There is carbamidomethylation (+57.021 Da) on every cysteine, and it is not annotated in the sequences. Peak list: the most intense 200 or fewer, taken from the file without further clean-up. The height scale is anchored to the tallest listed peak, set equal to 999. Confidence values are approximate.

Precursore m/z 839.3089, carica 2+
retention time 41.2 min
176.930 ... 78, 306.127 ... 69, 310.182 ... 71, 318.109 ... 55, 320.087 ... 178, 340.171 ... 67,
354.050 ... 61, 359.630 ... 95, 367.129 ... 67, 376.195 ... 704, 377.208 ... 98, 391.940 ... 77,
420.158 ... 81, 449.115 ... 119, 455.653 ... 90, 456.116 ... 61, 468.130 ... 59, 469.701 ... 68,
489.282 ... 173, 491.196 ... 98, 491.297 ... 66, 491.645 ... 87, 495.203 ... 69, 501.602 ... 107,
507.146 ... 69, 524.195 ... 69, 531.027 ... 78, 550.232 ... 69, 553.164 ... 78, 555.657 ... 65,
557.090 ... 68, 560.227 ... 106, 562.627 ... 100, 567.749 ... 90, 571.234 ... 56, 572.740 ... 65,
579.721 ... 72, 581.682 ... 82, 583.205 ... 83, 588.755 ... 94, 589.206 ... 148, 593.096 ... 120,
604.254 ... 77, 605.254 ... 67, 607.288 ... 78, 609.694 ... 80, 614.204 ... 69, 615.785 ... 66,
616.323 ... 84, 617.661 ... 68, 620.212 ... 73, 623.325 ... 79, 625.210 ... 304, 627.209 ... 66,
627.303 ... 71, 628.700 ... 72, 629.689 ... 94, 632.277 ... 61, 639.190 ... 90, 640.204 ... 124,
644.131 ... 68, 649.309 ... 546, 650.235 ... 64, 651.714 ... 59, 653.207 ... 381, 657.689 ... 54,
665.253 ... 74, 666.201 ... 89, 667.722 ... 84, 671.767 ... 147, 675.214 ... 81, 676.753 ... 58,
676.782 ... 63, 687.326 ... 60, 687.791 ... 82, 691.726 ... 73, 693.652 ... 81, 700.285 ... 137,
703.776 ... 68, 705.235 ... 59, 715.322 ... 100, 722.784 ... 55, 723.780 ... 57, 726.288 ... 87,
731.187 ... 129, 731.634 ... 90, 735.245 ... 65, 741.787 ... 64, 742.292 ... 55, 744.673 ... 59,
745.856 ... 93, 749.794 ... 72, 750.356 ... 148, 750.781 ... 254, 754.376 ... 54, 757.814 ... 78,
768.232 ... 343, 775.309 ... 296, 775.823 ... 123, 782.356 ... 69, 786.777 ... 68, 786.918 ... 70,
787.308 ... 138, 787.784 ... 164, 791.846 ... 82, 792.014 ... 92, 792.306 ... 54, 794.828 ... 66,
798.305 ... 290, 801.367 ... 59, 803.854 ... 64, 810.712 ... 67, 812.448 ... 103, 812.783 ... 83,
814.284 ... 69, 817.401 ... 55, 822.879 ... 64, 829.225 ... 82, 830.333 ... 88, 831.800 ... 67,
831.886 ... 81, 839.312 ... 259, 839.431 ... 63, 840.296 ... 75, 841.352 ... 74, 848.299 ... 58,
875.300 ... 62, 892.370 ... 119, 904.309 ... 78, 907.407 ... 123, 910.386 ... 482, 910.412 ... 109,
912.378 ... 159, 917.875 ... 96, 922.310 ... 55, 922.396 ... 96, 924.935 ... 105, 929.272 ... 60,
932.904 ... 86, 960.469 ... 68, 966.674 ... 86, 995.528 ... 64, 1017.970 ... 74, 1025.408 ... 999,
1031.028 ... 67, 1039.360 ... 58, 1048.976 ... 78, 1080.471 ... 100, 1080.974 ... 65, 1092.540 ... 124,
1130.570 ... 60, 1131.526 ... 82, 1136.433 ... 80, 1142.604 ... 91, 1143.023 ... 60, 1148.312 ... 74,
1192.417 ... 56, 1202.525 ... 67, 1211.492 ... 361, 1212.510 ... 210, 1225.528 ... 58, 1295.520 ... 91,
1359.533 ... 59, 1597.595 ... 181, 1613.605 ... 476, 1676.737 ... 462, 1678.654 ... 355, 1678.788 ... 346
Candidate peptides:
1. DGM(+15.99)M(+15.99)WDCTCIGSGR [99%]
PTMs: oxidation on M3 and oxidation on M4
Elemental formula: C64H100N20O25S4
Precursor mass error: -1.1 ppm
Intensity explained: 27%
Bond coverage: 8 of 13
Fragment assignments: 1025.41 -> y9; 376.20 -> y4; 649.31 -> y6; 910.39 -> y8; 653.21 -> b5; 1211.49 -> y10; 768.23 -> b6; 625.21 -> a5; 839.31 -> prec++; 320.09 -> b3; 489.28 -> y5; 589.21 -> b5-CH4SO; 750.36 -> y7; 449.12 -> b4-H2O; 892.37 -> y8-H2O; 632.28 -> y6-NH3

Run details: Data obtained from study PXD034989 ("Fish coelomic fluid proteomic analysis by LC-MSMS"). The enzyme used for digestion was trypsin. The instrument was timsTOF Pro.